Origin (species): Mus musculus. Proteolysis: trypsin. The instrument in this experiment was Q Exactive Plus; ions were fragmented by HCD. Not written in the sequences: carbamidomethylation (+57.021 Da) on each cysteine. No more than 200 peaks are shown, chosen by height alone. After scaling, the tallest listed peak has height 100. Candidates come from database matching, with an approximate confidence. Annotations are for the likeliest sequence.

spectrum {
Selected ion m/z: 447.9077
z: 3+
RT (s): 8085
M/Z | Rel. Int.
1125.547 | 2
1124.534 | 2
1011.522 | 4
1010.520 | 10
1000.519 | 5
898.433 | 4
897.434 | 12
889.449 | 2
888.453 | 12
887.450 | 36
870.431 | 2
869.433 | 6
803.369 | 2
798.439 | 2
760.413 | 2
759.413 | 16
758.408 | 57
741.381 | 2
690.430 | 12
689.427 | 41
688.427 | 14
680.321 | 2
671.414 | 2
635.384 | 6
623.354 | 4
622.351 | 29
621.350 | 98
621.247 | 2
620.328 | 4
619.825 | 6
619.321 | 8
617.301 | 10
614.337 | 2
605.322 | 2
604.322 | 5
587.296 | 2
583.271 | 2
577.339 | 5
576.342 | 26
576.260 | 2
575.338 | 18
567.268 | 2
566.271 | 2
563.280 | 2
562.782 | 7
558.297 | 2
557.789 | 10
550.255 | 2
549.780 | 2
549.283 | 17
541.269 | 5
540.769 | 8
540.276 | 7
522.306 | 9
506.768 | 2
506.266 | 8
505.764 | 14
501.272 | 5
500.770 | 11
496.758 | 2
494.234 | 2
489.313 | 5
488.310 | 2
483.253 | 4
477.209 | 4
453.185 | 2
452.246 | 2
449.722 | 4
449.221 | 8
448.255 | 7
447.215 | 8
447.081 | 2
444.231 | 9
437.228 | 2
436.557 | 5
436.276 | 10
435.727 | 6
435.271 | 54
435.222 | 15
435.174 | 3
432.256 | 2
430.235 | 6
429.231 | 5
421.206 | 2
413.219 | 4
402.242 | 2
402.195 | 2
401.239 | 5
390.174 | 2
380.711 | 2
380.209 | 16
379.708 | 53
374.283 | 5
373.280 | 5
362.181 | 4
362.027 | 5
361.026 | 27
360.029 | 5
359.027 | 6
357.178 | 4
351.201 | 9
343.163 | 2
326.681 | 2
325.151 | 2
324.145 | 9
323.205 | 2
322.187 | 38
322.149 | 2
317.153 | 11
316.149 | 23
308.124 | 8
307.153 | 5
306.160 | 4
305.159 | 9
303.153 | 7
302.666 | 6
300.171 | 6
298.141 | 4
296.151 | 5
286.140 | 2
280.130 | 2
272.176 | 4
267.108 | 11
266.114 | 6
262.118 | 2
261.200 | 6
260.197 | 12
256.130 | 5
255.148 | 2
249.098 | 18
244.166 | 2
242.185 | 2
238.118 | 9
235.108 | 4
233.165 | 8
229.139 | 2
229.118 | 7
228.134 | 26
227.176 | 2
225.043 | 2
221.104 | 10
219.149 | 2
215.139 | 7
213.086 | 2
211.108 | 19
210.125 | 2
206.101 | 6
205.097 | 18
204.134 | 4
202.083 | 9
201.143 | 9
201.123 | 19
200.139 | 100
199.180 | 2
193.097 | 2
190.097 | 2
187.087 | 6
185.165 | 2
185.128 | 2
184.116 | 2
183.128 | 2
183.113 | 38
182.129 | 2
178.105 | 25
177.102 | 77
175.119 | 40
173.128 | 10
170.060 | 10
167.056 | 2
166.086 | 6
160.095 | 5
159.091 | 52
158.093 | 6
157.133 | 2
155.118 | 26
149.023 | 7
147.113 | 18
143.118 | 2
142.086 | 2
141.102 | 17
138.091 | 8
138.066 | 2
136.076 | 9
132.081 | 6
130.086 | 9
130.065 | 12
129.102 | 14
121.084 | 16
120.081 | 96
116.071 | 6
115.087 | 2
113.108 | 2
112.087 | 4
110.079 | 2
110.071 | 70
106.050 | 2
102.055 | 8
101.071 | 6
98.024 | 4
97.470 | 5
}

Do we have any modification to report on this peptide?
No.

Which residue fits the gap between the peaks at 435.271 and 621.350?
The spacing of 186.079 matches tryptophan (W), whose residue mass is 186.079.

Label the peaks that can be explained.
mz,ion
175.119,y1
322.187,y2
435.271,y3
621.350,y4
758.408,y5
379.708,y5++
887.450,y6
444.231,y6++
500.770,y7++
557.789,y8++
614.337,y9++
228.134,b2
158.093,y1-NH3
305.159,y2-NH3
604.322,y4-NH3
302.666,y4-NH3++
741.381,y5-NH3
869.433,y6-H2O
435.222,y6-H2O++
549.283,y8-NH3++
210.125,b2-H2O
211.108,b2-NH3
200.139,a2
249.098,int EH-H2O
267.108,int EH
272.176,int WL-CO
296.151,int HW-CO
300.171,int WL
324.145,int HW
357.178,int NLE
435.174,int EHW-H2O
437.228,int HWL
453.185,int EHW
494.234,int NLEH
566.271,int LEHW
102.055,Imm-E
110.071,Imm-H
112.087,Imm-R-NH3
120.081,Imm-F
159.091,Imm-W
121.084,Imm-F iso1
160.095,Imm-W iso1
201.143,a2 iso1
229.139,b2 iso1
306.160,y2-NH3 iso1
325.151,int HW iso1
380.209,y5++ iso1
380.711,y5++ iso2
435.727,y6-H2O++ iso1
436.276,y3 iso1
501.272,y7++ iso1
549.780,y8-NH3++ iso1
605.322,y4-NH3 iso1
622.351,y4 iso1
623.354,y4 iso2
759.413,y5 iso1
760.413,y5 iso2
870.431,y6-H2O iso1
888.453,y6 iso1
889.449,y6 iso2

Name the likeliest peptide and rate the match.
NLNLEHWLFR - 99%
Likely co-fragmented peptide: GFLSDLLK/2 at m/z 446.76, with y1 147.113, b2 205.097, y2 260.197, y3 373.280, y4 488.310, y5 575.338, y6 688.427